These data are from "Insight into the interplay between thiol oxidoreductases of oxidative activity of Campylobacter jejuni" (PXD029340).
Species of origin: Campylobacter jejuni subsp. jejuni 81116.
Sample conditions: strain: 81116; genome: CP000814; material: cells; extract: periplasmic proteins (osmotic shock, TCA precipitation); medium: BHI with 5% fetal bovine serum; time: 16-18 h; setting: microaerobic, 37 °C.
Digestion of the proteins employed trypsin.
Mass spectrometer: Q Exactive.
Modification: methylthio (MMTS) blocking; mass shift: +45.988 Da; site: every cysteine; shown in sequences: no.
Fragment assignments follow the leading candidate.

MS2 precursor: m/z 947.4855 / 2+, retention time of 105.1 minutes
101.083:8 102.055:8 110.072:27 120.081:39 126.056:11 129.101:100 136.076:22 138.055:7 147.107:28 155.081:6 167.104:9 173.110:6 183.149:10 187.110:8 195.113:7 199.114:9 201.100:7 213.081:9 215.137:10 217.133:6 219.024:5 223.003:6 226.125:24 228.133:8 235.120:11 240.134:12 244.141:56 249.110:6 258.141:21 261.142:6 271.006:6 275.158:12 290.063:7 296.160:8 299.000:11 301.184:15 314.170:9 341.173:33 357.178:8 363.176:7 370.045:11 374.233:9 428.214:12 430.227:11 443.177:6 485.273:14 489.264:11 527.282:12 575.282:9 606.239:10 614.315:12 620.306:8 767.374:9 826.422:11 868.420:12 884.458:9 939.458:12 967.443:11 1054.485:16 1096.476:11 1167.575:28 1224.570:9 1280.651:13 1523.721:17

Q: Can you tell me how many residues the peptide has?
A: A total of 16 residues.

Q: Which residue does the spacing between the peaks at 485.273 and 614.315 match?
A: The spacing comes out at 129.042. That corresponds to glutamate (E), residue mass 129.043.

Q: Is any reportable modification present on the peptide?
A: No, none.

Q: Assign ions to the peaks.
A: 102.055 [E immonium], 120.081 [F immonium], 129.101 [y1-H2O], 215.137 [a2], 258.141 [y2-NH3], 357.178 [internal-NEI], 374.233 [y3], 485.273 [b4], 489.264 [y4], 575.282 [y10-H2O^2+], 614.315 [b5], 620.306 [y5], 767.374 [y6], 826.422 [y14^2+], 868.420 [y7], 939.458 [y8], 1054.485 [y9], 1167.575 [y10], 1280.651 [y11], 1523.721 [y13]

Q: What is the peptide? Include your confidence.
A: LEKNEILDATFMDVQK
Certainty: 99%
Could also be: n/a

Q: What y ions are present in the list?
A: y3, y4, y5, y6, y7, y8, y9, y10, y11, y13 and y14.

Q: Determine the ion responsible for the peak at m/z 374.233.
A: m/z 374.233 = y3; the last 3 residues (VQK), charge 1+.

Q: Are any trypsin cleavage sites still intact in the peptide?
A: 1 found, after K3.

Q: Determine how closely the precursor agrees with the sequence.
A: theoretical_mz=947.4850; error=+0.6 ppm.